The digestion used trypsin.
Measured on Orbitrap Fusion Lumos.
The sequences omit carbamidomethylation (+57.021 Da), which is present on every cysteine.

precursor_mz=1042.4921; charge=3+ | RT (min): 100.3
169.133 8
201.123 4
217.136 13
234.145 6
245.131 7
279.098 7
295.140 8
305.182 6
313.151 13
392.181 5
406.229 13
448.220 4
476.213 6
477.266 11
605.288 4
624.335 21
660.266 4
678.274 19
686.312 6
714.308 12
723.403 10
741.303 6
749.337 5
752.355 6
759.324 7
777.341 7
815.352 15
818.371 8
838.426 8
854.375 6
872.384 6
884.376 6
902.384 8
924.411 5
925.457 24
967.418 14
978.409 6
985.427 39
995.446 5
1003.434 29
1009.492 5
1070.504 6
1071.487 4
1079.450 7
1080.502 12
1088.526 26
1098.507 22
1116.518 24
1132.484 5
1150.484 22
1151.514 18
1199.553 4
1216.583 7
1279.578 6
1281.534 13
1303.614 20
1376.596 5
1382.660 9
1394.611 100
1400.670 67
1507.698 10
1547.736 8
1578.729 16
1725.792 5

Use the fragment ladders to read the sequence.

At charge 3+, a precursor m/z of 1042.4921 gives a neutral mass of 3124.454 Da.

Here is the y series, read from the C-terminus and starting from water plus a proton (19.018):
y2 234.145: +215.127 = tentatively K + S, order unknown
y3 305.182: +71.037 = A
y4 406.229: +101.047 = T
y5 477.266: +71.037 = A
y6 624.335: +147.069 = F
y7 723.403: +99.068 = V
y8 838.426: +115.023 = D
y9 925.457: +87.031 = S
y10 1088.526: +163.069 = Y
y11 1216.583: +128.057 = Q
y12 1303.614: +87.031 = S
y13 1400.670: +97.056 = P
y14 1547.736: +147.066 = F
From the final y ion to the whole peptide (MH+): 1577.73 = a gap of unknown composition

b ladder as read from the N-terminus, with a proton (1.007) as the base:
b2 245.131: +244.124 = tentatively F + P, or L/I + M, order unknown
b? 714.308: +469.177 = a gap of unknown composition
b? 815.352: +101.044 = T
b? 902.384: +87.032 = S
b? 1003.434: +101.050 = T
b? 1116.518: +113.084 = L/I
b? 1279.578: +163.060 = Y
b? 1394.611: +115.033 = D
b? 1507.698: +113.087 = L/I
b? 1578.729: +71.031 = A
b? 1725.792: +147.063 = F

Result: <244.124><469.177>TSTLYDLAFPSQYSDVFATA<215.127>, incomplete where a mass is shown. Any L could be I.

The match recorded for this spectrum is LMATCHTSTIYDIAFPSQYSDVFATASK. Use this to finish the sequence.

244.124 Da is LM, whose residues add up to 244.125.
469.177 Da is ATC(cam)H, whose residues add up to 469.174.
215.127 Da is SK, whose residues add up to 215.127.
The whole peptide comes to 3124.452 Da, against 3124.454 measured.

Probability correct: 99%
Identified fragments:
217.136 a2
234.145 y2
245.131 b2
279.098 internal YD
295.140 internal PSQ-H2O
305.182 y3
313.151 internal PSQ
392.181 internal IYD
406.229 y4
476.213 internal PSQY
477.266 y5
624.335 y6
678.274 internal PSQYSD
686.312 a6
714.308 b6
723.403 y7
815.352 b7
838.426 y8
884.376 b8-H2O
902.384 b8
925.457 y9
985.427 b9-H2O
1003.434 b9
1070.504 y10-H2O
1088.526 y10
1098.507 b10-H2O
1116.518 b10
1199.553 y11-NH3
1216.583 y11
1279.578 b11
1303.614 y12
1376.596 b12-H2O
1382.660 y13-H2O
1394.611 b12
1400.670 y13
1507.698 b13
1547.736 y14
1578.729 b14
1725.792 b15